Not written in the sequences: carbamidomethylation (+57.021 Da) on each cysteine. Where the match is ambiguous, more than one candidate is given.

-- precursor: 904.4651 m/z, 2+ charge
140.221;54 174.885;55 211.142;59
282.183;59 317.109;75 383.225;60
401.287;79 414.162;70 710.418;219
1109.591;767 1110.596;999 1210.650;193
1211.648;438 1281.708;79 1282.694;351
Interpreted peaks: 401.287 [y3 +ILR]; 710.418 [y6 +PPD]; 1109.591 [y10]; 1210.650 [y11 +T]; 317.109 [b3 +SDN]; 414.162 [b4 +P]; 282.183 [int. PIA]; 1110.596 [y10+i]
Ranking:
* SDNPIATPQSSPPDILR: very likely, 90%
Theoretical neutral mass: 1806.9112 Da
Intensity explained: 69%
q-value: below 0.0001
Source protein: 3,4-dihydroxyphenylacetate 2,3-dioxygenase (hpaD, A0ACD4B909)
Residues: 24-40
Precursor neutral mass: 1806.916 Da

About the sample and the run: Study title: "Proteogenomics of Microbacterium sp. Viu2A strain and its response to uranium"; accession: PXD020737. The sample originates from Microbacterium sp. Sample details: strain: Viu2A. Protein cleavage by trypsin. Mass spectrometer: Q Exactive HF.